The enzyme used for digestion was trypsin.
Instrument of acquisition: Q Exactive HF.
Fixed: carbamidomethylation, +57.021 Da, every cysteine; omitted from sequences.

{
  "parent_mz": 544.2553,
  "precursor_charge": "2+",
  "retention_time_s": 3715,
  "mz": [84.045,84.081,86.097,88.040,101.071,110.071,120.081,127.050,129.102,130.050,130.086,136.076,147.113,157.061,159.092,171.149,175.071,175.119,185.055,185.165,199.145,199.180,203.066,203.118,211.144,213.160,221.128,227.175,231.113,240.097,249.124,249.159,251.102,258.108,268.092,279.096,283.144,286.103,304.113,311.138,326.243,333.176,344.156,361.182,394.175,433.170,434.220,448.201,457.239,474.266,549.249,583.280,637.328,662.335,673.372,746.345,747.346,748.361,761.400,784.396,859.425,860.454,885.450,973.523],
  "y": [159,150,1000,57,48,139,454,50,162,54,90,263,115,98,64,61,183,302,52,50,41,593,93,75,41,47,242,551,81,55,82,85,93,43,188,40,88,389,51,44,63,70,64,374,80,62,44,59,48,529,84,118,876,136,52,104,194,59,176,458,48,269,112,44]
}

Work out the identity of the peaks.
175.119 = y1, 361.182 = y3, 474.266 = y4, 637.328 = y5, 784.396 = y6, 885.450 = y7, 203.066 = b2, 304.113 = b3, 344.156 = y3-17, 457.239 = y4-17, 434.220 = y7-18^2, 185.055 = b2-18, 286.103 = b3-18, 433.170 = b4-18, 88.040 = a1, 175.071 = a2, 221.128 = int. TF-28, 231.113 = int. TF-18, 249.124 = int. TF, 283.144 = int. FY-28, 311.138 = int. FY, 84.045 = immonium E-18, 86.097 = immonium L/I, 120.081 = immonium F, 136.076 = immonium Y

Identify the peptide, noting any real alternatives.
DSTFYLGER
Chance of being right: 99%

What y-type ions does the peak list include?
y1, y3, y4, y5, y6 and y7.